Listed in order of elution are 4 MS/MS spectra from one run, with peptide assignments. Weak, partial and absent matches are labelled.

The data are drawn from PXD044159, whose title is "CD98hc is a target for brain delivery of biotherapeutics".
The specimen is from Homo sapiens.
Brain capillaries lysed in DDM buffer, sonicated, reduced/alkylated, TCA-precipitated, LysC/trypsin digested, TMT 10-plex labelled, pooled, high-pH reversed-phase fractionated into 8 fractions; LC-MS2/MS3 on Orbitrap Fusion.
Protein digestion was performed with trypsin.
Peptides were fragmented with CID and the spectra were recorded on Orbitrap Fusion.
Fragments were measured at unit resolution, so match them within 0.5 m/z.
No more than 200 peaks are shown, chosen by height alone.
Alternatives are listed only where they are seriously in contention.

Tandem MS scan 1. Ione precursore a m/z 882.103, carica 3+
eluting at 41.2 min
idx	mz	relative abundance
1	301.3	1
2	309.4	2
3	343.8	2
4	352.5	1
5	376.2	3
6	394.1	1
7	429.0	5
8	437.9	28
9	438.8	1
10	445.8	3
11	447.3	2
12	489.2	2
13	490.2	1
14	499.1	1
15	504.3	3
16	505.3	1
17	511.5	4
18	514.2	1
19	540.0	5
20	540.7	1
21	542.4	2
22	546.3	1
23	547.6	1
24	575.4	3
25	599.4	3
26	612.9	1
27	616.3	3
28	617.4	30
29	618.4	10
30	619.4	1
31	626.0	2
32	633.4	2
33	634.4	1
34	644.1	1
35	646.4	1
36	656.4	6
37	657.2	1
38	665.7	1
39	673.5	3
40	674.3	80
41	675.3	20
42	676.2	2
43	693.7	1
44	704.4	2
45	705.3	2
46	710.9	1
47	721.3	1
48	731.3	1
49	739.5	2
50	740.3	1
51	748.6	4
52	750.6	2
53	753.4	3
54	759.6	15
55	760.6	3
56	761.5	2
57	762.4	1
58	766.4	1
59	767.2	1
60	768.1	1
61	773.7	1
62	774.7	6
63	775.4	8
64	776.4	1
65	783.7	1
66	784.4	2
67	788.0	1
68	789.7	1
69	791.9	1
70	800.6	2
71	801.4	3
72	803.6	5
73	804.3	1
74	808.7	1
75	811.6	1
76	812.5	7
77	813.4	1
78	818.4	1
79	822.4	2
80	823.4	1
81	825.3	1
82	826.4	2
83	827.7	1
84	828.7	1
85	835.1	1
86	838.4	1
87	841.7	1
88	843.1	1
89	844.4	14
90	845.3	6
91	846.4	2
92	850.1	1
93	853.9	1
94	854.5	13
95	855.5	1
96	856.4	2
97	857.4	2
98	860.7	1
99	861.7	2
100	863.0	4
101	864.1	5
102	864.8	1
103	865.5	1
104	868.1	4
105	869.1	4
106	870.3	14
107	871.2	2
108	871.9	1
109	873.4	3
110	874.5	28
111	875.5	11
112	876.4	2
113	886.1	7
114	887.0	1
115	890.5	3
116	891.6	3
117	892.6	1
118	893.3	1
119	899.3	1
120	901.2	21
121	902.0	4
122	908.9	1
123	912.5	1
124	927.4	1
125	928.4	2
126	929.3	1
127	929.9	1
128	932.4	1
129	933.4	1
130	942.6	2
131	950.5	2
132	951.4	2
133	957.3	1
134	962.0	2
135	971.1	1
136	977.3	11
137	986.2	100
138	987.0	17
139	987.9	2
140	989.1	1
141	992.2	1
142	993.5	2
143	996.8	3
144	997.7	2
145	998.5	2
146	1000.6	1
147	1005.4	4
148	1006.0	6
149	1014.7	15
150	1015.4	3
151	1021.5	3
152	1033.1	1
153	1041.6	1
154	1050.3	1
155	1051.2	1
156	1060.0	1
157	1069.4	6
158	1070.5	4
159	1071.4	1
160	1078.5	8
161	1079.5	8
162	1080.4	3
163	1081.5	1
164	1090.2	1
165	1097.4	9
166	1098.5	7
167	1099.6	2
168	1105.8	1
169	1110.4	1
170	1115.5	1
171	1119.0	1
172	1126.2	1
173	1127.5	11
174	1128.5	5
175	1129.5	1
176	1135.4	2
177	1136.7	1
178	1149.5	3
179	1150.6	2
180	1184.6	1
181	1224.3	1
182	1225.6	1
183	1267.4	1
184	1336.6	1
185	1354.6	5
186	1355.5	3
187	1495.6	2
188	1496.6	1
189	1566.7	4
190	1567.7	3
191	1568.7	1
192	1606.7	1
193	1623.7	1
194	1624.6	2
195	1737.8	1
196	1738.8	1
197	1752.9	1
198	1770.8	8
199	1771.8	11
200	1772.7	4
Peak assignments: 376.2 (y1) | 447.3 (y2) | 504.3 (y3) | 617.4 (y4) | 704.4 (y5) | 874.5 (y7) | 437.9 (y7^2) | 1021.5 (y8) | 1149.5 (y10) | 575.4 (y10^2) | 759.6 (y14^2) | 901.2 (y17^2) | 986.2 (y19^2) | 489.2 (b3) | 674.3 (b5) | 1127.5 (b10) | 1566.7 (b15) | 812.5 (b16^2) | 1770.8 (b17) | 886.1 (b17^2) | 1014.7 (b20^2) | 599.4 (y4-H2O) | 656.4 (b5-H2O) | 844.4 (b7 or y16^2) | 977.3 (y19-H2O^2 or y19-NH3^2) | 1078.5 (y9 or y21^2) | 490.2 (b3 13C) | 505.3 (y3 13C) | 618.4 (y4 13C) | 657.2 (b5-H2O 13C) | 675.3 (b5 13C) | 875.5 (y7 13C) | 1128.5 (b10 13C) | 1150.6 (y10 13C) | 1567.7 (b15 13C) | 1771.8 (b17 13C)
Call: [+229.1629]-GSDGQP[+15.9949]GP[+15.9949]P[+15.9949]GPP[+15.9949]GTAGFP[+15.9949]GSP[+15.9949]GAK[+229.1629] (65%) / something unlisted (35%)

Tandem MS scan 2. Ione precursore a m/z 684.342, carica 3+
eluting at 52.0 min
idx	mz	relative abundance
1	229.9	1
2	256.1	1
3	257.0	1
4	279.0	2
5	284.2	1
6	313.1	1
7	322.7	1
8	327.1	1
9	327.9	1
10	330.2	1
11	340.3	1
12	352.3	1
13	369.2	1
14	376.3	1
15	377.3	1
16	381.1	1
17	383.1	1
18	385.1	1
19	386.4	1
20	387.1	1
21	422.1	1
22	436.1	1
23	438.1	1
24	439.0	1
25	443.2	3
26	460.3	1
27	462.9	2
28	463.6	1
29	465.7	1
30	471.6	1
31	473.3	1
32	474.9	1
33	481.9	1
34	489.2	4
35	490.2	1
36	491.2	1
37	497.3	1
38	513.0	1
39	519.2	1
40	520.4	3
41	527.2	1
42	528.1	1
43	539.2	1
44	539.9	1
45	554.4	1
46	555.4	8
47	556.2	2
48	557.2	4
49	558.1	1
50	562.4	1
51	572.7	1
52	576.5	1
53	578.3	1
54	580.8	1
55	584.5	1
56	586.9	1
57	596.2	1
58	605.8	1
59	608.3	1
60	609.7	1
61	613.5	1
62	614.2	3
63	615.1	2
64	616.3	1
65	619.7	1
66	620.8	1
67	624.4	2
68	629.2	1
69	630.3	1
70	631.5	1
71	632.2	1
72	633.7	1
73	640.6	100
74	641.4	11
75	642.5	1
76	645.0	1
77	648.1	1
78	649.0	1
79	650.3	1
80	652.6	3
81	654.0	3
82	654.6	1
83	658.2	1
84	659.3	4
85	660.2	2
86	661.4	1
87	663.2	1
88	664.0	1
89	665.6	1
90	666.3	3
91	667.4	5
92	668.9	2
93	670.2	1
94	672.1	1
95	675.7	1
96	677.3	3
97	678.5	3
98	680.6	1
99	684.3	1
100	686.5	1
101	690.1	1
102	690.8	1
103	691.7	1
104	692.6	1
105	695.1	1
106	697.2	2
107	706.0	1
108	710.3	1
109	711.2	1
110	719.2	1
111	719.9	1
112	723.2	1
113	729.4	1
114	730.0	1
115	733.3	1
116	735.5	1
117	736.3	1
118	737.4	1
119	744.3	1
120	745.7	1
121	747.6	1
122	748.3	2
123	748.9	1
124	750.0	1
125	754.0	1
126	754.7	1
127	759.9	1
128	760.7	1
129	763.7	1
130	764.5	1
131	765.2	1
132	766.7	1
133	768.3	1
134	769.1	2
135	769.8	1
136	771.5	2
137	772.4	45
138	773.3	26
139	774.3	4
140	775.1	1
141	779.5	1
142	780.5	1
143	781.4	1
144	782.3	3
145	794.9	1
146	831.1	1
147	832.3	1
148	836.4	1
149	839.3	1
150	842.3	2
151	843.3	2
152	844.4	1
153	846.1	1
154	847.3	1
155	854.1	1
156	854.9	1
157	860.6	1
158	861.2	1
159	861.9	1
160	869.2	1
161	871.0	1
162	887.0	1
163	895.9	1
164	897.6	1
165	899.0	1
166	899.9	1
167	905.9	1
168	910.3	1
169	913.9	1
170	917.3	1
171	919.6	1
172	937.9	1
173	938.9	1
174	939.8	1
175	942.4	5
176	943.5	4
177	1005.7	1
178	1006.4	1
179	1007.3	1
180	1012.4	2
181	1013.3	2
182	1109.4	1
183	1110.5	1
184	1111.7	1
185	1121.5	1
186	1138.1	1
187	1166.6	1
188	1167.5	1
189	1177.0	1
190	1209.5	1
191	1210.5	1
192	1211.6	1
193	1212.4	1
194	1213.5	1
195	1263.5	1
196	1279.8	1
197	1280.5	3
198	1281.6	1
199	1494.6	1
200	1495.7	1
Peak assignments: 557.2 (y5) | 614.2 (y6) | 1012.4 (y10) | 555.4 (y11^2) | 640.6 (y13^2) | 782.3 (y16^2) | 489.2 (b3) | 659.3 (b5) | 772.4 (b6) | 942.4 (b8) | 520.4 (b9^2) | 654.0 (b12^2) | 748.3 (b14^2) | 678.5 (p-H2O^3) | 490.2 (b3 13C) | 558.1 (y5 13C) | 615.1 (y6 13C) | 660.2 (b5 13C) | 773.3 (b6 13C) | 943.5 (b8 13C)
Call: [+229.1629]-TGTP[+15.9949]GLP[+15.9949]GPP[+15.9949]GPMGPP[+15.9949]GDR (70%) / something unlisted (30%)

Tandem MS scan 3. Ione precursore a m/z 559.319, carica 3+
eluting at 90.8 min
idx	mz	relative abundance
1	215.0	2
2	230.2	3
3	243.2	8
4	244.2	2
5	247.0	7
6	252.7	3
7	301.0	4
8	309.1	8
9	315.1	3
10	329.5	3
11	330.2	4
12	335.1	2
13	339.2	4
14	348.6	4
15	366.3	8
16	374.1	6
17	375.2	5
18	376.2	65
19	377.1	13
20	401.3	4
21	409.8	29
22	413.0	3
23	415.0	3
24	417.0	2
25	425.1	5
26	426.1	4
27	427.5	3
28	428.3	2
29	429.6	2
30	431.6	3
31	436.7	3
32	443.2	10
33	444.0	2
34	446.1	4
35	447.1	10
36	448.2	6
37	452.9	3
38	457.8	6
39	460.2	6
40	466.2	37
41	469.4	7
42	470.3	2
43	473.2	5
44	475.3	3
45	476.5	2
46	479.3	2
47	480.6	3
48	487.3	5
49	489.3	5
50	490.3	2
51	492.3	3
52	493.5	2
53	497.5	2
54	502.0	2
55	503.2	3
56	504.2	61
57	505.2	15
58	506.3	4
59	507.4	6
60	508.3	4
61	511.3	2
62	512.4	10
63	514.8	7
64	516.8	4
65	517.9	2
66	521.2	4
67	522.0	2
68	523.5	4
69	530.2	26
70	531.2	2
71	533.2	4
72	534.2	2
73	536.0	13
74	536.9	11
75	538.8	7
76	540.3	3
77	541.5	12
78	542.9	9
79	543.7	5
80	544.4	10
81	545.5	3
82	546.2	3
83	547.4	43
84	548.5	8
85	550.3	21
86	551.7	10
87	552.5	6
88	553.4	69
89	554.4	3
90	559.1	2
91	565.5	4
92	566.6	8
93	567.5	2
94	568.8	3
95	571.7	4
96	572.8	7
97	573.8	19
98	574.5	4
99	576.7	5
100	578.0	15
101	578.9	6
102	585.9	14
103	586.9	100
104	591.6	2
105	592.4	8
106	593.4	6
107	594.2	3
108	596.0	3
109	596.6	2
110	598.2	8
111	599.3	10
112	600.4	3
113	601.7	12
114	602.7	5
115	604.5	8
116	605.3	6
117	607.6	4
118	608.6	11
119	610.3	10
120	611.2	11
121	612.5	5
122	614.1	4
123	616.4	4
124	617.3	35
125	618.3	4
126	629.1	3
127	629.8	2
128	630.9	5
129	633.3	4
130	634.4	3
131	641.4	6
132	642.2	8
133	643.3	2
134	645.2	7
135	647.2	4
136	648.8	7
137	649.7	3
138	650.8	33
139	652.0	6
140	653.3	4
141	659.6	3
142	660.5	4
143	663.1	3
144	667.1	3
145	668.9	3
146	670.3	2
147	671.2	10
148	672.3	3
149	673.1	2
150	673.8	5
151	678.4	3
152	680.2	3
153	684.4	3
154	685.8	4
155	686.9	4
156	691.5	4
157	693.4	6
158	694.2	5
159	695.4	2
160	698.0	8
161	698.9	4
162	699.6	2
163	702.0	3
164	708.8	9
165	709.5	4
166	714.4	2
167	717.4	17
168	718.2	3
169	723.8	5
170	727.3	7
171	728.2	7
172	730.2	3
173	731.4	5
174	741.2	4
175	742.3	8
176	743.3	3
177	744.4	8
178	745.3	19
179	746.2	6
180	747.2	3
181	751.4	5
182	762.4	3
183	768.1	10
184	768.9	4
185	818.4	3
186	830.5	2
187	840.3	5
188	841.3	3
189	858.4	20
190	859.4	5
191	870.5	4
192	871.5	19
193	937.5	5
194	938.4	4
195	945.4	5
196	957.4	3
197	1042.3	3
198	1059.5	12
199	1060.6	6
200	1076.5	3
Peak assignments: 376.2 (y1) | 504.2 (y2) | 617.3 (y3) | 731.4 (y4) | 366.3 (y4^2) | 818.4 (y5) | 409.8 (y5^2) | 466.2 (y6^2) | 573.8 (y8^2) | 717.4 (y11^2) | 443.2 (b4) | 745.3 (b7) | 858.4 (b8) | 586.9 (b11^2) | 650.8 (b12^2) | 578.0 (b11-H2O^2) | 1059.5 (b10 or y7) | 553.4 (p-H2O^3) | 377.1 (y1 13C) | 444.0 (b4 13C) | 505.2 (y2 13C) | 618.3 (y3 13C) | 746.2 (b7 13C) | 859.4 (b8 13C)
Call: IESLSSQLSNLQK[+229.1629] (99%)
Chemical formula: C69[13C]4H127N18[15N]O25; Monoisotopic mass: 1674.9355 Da; Explained intensity: 39%; Bond coverage: 9 of 12; Protein: Lamin-B1 (LMNB1, P20700)

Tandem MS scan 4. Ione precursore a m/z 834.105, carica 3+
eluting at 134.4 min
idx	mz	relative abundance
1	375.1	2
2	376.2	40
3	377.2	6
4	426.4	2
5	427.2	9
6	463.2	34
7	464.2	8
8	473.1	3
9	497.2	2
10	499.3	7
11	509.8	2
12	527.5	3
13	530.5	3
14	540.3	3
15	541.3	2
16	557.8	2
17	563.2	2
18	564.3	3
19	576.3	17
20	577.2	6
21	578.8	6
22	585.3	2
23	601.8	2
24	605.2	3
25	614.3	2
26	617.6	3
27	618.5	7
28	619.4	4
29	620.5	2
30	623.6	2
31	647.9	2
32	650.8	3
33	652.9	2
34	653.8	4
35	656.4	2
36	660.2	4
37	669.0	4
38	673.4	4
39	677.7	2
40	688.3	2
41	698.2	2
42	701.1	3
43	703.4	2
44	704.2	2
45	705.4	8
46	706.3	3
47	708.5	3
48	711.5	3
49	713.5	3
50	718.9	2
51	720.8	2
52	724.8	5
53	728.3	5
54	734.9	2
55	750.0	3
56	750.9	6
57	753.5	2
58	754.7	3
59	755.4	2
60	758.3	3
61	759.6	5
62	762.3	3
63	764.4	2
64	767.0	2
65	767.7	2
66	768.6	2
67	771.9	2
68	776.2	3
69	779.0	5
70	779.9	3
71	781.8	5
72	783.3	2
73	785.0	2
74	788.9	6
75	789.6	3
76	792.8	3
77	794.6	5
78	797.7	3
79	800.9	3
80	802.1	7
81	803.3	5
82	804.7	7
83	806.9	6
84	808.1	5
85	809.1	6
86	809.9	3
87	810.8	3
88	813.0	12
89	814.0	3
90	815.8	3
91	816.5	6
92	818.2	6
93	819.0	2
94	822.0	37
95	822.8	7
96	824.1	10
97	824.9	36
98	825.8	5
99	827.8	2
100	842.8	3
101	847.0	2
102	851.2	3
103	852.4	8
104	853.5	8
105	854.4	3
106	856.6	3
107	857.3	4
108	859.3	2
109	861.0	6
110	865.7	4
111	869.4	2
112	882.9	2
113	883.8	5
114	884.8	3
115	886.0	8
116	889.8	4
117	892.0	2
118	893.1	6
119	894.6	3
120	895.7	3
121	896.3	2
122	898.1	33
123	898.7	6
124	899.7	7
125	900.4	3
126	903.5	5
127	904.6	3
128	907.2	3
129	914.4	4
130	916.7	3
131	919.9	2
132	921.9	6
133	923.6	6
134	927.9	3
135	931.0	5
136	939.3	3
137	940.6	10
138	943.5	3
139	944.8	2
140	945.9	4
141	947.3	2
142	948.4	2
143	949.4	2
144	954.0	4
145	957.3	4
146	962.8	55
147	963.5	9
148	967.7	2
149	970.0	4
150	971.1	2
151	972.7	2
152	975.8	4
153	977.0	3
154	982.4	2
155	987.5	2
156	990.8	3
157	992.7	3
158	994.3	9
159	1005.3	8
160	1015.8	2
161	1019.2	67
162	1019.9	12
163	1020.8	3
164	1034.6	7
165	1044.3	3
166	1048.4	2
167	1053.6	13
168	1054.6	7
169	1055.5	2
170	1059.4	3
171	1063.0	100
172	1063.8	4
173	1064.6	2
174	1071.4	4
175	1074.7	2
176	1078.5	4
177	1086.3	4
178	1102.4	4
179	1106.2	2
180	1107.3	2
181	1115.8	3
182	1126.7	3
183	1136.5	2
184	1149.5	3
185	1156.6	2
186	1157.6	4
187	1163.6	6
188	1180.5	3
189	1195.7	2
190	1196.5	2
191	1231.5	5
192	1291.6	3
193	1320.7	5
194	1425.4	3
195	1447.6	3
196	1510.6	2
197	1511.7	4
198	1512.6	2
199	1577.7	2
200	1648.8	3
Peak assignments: 376.2 (y1) | 463.2 (y2) | 576.3 (y3) | 705.4 (y4) | 852.4 (y5) | 427.2 (y5^2) | 499.3 (b3) | 614.3 (b4) | 1157.6 (b9) | 1577.7 (b12) | 824.9 (b13^2) | 898.1 (b14^2) | 962.8 (b15^2) | 1019.2 (b16^2) | 1063.0 (b17^2) | 377.2 (y1 13C) | 464.2 (y2 13C) | 577.2 (y3 13C) | 706.3 (y4 13C)
Call: [+229.1629]-GIVDQSQQ[+0.9840]AYQEAFEISK[+229.1629] (65%) / [+229.1629]-GIVDQSQ[+0.9840]QAYQEAFEISK[+229.1629] (15%) / [+229.1629]-GIVDQ[+0.9840]SQQAYQEAFEISK[+229.1629] (15%)
Positional isomers that this scan does not fully resolve.
Protein: 14-3-3 protein zeta/delta (YWHAZ, P63104)